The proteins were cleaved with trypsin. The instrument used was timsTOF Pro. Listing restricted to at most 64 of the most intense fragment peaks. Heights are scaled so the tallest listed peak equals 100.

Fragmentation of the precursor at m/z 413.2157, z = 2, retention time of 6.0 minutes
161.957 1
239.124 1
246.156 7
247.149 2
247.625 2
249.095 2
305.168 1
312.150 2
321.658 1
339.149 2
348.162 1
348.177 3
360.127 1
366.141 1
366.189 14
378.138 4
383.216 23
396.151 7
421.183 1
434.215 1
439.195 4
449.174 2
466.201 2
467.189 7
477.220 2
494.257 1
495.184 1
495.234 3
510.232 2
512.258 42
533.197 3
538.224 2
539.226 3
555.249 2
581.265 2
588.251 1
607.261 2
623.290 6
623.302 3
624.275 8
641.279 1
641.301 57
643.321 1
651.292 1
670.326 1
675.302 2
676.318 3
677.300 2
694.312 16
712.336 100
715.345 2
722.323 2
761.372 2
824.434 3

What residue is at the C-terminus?
R (arginine).

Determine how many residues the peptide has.
7 residues.

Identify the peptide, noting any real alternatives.
IAEEHAR
Probability: 99%

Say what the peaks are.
{"246.156": "y2", "247.625": "y4-H2O²⁺", "312.150": "y5-H2O²⁺", "348.162": "y6-NH3²⁺", "366.189": "y3-NH3", "383.216": "y3", "396.151": "internal EEH", "467.189": "internal AEEH", "495.234": "y4-NH3", "512.258": "y4", "623.290": "y5-H2O", "624.275": "y5-NH3", "641.301": "y5", "712.336": "y6"}

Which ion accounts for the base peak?
m/z 712.336 is labelled y6, which refers to the last 6 residues (AEEHAR), charge 1+.

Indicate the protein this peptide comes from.
Zn-dependent protease family protein (CCNA_00311, A0A0H3C495), residues 129 to 135.

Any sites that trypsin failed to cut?
Zero.

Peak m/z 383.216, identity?
m/z 383.216 is labelled y3, which refers to the last 3 residues (HAR), charge 1+.